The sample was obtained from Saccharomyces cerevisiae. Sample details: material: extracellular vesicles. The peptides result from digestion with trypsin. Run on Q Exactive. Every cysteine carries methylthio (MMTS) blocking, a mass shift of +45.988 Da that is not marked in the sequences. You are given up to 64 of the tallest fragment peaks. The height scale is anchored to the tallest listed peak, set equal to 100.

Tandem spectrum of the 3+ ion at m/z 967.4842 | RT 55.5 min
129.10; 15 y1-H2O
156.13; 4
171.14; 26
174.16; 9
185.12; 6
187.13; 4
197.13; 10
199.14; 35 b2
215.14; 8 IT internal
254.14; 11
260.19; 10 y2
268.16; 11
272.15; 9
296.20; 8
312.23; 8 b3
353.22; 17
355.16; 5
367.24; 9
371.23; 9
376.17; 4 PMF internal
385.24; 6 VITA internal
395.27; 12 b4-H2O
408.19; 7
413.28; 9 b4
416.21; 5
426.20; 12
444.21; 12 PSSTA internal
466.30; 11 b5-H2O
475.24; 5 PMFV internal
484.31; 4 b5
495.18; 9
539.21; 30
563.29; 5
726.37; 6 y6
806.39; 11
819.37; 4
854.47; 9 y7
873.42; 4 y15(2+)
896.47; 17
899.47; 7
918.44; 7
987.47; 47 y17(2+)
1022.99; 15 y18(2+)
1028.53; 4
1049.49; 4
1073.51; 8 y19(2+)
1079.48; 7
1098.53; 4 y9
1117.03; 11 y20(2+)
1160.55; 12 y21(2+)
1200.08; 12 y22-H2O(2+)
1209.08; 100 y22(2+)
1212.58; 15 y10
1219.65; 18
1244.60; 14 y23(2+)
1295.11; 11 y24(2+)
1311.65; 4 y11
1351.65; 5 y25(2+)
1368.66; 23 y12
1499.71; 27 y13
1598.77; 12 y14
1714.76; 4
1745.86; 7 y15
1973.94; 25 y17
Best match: VVITAPSSTAPMFVMGVNEDKYTSDLK
Chance of being right: 99%
Other possibilities: n/a
Cleavages seen: 19 of 26; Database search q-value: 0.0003; Species: Saccharomyces cerevisiae; Precursor neutral mass: 2899.431 Da